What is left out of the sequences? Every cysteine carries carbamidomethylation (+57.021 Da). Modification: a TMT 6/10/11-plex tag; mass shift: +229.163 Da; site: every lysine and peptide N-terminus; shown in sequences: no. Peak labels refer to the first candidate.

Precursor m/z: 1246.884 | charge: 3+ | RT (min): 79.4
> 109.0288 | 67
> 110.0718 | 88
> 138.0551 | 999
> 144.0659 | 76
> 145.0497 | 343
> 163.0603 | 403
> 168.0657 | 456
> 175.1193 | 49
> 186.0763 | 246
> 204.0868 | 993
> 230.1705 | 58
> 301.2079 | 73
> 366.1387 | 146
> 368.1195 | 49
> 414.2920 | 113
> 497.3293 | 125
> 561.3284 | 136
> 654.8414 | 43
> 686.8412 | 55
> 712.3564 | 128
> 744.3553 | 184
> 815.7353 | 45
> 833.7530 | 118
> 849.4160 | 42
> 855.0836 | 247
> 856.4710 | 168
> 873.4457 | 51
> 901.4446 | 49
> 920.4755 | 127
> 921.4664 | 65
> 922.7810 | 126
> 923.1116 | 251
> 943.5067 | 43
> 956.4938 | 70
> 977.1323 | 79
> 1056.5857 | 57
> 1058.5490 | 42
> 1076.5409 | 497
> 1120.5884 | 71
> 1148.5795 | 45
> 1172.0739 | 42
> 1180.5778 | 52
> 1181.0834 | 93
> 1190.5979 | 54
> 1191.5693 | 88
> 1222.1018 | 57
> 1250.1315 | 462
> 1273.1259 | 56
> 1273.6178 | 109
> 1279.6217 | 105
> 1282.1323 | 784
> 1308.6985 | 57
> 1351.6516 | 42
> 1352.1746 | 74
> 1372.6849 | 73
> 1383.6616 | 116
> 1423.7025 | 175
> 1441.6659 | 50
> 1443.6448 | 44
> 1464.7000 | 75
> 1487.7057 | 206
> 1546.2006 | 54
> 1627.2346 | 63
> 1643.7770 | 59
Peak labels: y1 +R 175.1193; b1 +A 301.2079; b2 +L 414.2920; b3 +M(+15.99) 561.3284; b6 +PFD 920.4755; b8 +SL 1120.5884; b10 +HD 1372.6849; b10(2+) 686.8412; b11 +D 1487.7057; b11(2+) 744.3553; b3-CH4SO 497.3293; b7-CH4SO 943.5067; b11-CH4SO 1423.7025; HexNAc fragment oxonium 138.0551; HexNAc fragment oxonium 144.0659; HexNAc-2H2O oxonium 168.0657; HexNAc-H2O oxonium 186.0763; HexNAc oxonium 204.0868; HexHexNAc oxonium 366.1387; Y1(3+) 855.0836; Y2(3+) 922.7810; Y0(2+) 1180.5778; Y1(2+) 1282.1323; Y2(2+) 1383.6616; Y3(2+) 1464.7000; int(HDD) 368.1195; immonium H 110.0718; intact tag 230.1705; Y2(3+) isotope 923.1116; Y0(2+) isotope 1181.0834
Putative IDs:
1. ALM(+15.99)PFDSLHDDPCLLTN(+1378.48)R (high, 90%)
Modified residues: oxidation on M3 and an N-glycan of composition HexNAc2Hex6 on N17
Chemical formula: C151[13C]4H249N28[15N]O72S2
Theoretical neutral mass: 3737.6260 Da
Intensity explained: 63%
Protein's organism: Mus musculus
Measured neutral mass: 3737.630 Da

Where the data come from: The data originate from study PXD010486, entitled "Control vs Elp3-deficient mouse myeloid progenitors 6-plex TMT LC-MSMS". Sample source (organism): Mus musculus. Sample conditions: material: bone marrow myeloid progenitor cells (Lineage- Sca1- Kit+); genotypes mixed: control (Elp3 floxed) and Elp3-deficient (Elp3 floxed vav-iCre), 3 each. The peptides come from proteins digested with trypsin. Instrument: Q Exactive.